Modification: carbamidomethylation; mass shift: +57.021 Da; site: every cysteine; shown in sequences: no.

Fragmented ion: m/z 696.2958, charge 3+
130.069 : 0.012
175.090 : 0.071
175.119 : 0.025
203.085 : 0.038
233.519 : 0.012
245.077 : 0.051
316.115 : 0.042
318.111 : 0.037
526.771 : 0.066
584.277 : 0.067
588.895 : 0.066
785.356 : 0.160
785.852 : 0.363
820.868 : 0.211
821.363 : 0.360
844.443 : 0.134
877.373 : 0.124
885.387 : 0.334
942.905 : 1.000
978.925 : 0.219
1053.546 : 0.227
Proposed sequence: unidentified

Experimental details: Sampled organism(s): Homo sapiens. Conditions of this sample: material: synovial tissue biopsy; clinical group: rheumatoid arthritis, myeloid pathotype; treatment: none (treatment-naive); extract: total proteome. Protease for the digest: trypsin. The peptides were measured on Q Exactive.